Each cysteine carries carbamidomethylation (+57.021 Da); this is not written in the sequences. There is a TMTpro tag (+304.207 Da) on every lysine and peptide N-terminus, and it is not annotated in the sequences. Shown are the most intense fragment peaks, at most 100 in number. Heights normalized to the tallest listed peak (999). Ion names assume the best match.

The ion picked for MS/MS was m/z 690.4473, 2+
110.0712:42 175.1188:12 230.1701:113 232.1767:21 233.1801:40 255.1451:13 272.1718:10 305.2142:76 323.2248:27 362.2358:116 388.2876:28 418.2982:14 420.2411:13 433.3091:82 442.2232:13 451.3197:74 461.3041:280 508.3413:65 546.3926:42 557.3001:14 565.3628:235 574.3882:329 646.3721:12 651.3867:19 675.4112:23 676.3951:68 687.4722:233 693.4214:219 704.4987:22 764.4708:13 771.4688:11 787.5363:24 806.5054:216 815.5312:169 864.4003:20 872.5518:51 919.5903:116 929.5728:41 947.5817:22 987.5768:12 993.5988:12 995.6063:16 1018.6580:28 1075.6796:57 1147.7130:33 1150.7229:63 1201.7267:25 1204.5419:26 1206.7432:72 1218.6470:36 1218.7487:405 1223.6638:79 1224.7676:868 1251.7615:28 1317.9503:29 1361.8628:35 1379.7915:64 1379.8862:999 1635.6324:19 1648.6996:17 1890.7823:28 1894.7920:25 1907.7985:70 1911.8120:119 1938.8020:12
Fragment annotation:
y1: 451.3197
y2: 508.3413
y3: 565.3628
y4: 693.4214
y5: 806.5054
y6: 919.5903
y7: 1018.6580
b1: 362.2358
b2: 461.3041
b3: 574.3882
b4: 687.4722
b5: 815.5312
b6: 872.5518
b7: 929.5728
y4-H2O: 675.4112
y4-NH3: 676.3951
a2: 433.3091
a3: 546.3926
a5: 787.5363
prec: 1379.8862
intact tag: 305.2142
Putative peptide: GVIIQGGK
ID confidence: 99%
Also possible: none in contention
Modified residues: only the fixed ones; Elemental formula: C50[13C]14H112N12[15N]4O16; Theoretical neutral mass: 1378.8793 Da; Precursor mass error: +0.5 ppm; Backbone bonds with an ion: 7 of 7; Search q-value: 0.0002; Source protein: Neuropilin-1 (Nrp1, Q9QWJ9); Observed mass: 1378.880 Da; Order taken from the database: none

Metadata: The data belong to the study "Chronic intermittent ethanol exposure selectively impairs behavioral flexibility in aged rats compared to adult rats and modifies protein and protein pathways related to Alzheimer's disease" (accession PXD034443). Species: Rattus norvegicus. Conditions of this sample: material: hippocampus; time: young adult (8 weeks old at start); tmt mix: ethanol gavage and water gavage rats; fraction: 14. Digest: trypsin. MS instrument: Q Exactive HF.